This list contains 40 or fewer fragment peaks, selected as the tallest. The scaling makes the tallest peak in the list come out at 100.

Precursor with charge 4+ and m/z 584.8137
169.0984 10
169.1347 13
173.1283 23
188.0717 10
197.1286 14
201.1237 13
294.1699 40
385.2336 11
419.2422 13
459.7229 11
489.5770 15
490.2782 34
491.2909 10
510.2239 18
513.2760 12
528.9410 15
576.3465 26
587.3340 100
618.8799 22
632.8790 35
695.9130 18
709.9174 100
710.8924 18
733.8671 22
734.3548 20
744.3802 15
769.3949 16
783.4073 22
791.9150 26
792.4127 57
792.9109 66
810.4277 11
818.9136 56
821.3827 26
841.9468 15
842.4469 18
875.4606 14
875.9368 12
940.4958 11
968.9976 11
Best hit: (pyro)-QQYNRVGKVEHGSVALPAIMR
How sure: probable
Lower-ranked matches: none
Modified residues: cyclisation to pyroglutamate on the N-terminus
Precursor mass error: +1.6 ppm
Labelled peaks: 294.1699 is y5++; 419.2422 is y3; 489.5770 is b13+++; 490.2782 is y4; 587.3340 is y5; 733.8671 is b13++; 783.4073 is b14++; 818.9136 is b15++; 875.4606 is b16++

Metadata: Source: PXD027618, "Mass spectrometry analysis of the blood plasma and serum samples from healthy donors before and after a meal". Organism: Homo sapiens. Data were acquired on peptides that had not been treated with a protease. The measurements were made on Q Exactive HF.